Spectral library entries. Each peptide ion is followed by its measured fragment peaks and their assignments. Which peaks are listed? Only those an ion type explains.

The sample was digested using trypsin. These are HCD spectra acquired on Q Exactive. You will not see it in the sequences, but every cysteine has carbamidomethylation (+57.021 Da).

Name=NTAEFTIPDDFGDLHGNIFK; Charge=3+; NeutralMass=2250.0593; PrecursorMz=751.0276
120.081=30 <F immonium>;
129.102=12 <y1-H2O>;
130.086=9 <y1-NH3>;
147.112=16 <y1>;
173.092=13 <internal-TA>;
185.092=9 <internal-PD-CO>;
188.103=42 <a2>;
198.087=19 <b2-H2O>;
199.070=13 <b2-NH3>;
201.087=18 <internal-AE>;
213.086=18 <internal-PD>;
216.097=98 <b2>;
221.128=7 <internal-FT-CO>;
231.114=17 <internal-FT-H2O>;
249.123=20 <internal-FT>;
259.107=6 <internal-EF-H2O>;
269.124=18 <b3-H2O>;
270.106=8 <b3-NH3>;
277.118=10 <internal-EF>;
287.134=21 <b3>;
294.180=24 <y2>;
328.113=31 <internal-PDD>;
348.157=9 <internal-AEF>;
360.154=22 <internal-EFT-H2O>;
378.166=14 <internal-EFT>;
398.166=11 <b4-H2O>;
399.151=7 <b4-NH3>;
416.175=16 <b4>;
449.200=10 <internal-TAEF>;
574.295=7 <y10++>;
578.330=23 <y5>;
631.813=10 <y11++>;
715.385=28 <y6>;
728.844=7 <y13-H2O++>;
729.348=9 <y13-NH3++>;
737.850=100 <y13++>;
794.396=11 <y14++>;
828.473=20 <y7>;
1000.518=20 <y9>;
1147.579=15 <y10>;
1262.619=12 <y11>;
1377.638=12 <y12>;
1457.678=7 <y13-NH3>;
1474.693=64 <y13>
How sure: 99%

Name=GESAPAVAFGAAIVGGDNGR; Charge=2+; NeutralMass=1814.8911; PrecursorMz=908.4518
120.081=13 <F immonium>;
129.102=21 <internal-VG-CO>;
141.102=14 <internal-AP-CO>;
157.097=8 <internal-VG>;
159.076=12 <a2>;
169.097=49 <internal-AP>;
175.119=25 <y1>;
187.071=22 <b2>;
240.134=7 <internal-APA>;
256.092=44 <b3-H2O>;
268.165=44 <internal-PAV>;
274.103=24 <b3>;
327.130=18 <b4-H2O>;
339.202=30 <internal-APAV>;
346.183=44 <y3>;
486.273=8 <internal-PAVAF>;
495.220=9 <b6-H2O>;
518.229=6 <y5>;
575.252=42 <y6>;
594.291=9 <b7-H2O>;
612.301=8 <b7>;
674.320=38 <y7>;
683.336=7 <b8>;
736.391=8 <y16++>;
787.402=25 <y8>;
858.441=33 <y9>;
929.471=22 <y10>;
986.498=82 <y11>;
1133.566=79 <y12>;
1204.606=100 <y13>;
1303.671=22 <y14>;
1374.707=9 <y15>;
1471.760=44 <y16>
How sure: 99%

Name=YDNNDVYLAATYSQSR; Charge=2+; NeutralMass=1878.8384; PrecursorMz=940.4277
136.075=21 <Y immonium>;
175.119=10 <y1>;
202.082=5 <internal-DN-CO>;
229.091=4 <internal-NN>;
230.077=8 <internal-DN>;
251.101=6 <a2>;
262.150=5 <y2>;
279.096=7 <b2>;
344.119=15 <internal-DNN>;
390.208=4 <y3>;
443.187=12 <internal-NNDV>;
459.146=6 <internal-DNND>;
477.240=11 <y4>;
490.154=3 <b4-NH3>;
507.183=3 <b4>;
605.181=15 <b5-NH3>;
622.207=5 <b5>;
640.307=13 <y5>;
693.280=6 <a6>;
704.252=9 <b6-NH3>;
721.275=7 <b6>;
741.352=25 <y6>;
812.388=42 <y7>;
865.412=3 <y8-H2O>;
883.425=69 <y8>;
996.510=53 <y9>;
1142.546=5 <y10-NH3>;
1159.572=100 <y10>;
1258.645=18 <y11>
How sure: 99%

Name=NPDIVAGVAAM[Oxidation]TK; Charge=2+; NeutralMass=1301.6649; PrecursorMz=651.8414
129.102=20 <y1-H2O>;
130.086=10 <y1-NH3>;
147.113=17 <y1>;
184.108=11 <a2>;
185.092=8 <internal-PD-CO>;
195.076=39 <b2-NH3>;
201.123=12 <internal-DI-CO>;
212.103=100 <b2>;
213.087=31 <internal-PD>;
228.134=10 <internal-VAG>;
229.118=13 <internal-DI>;
248.160=10 <y2>;
299.172=9 <internal-AGVA>;
309.118=23 <b3-H2O>;
310.102=30 <b3-NH3>;
326.171=28 <internal-PDI>;
327.130=37 <b3>;
331.197=11 <y3-CH4SO>;
395.194=40 <y3>;
402.233=12 <y4-CH4SO>;
412.219=10 <a4>;
423.186=22 <b4-NH3>;
425.242=10 <internal-PDIV>;
440.213=43 <b4>;
466.230=20 <y4>;
473.269=12 <y5-CH4SO>;
522.253=8 <b5-NH3>;
537.269=27 <y5>;
539.287=7 <b5>;
629.361=29 <y7-CH4SO>;
636.335=9 <y6>;
693.360=47 <y7>;
700.396=45 <y8-CH4SO>;
764.395=67 <y8>;
799.468=40 <y9-CH4SO>;
863.464=46 <y9>;
912.545=12 <y10-CH4SO>;
976.549=12 <y10>
How sure: 99%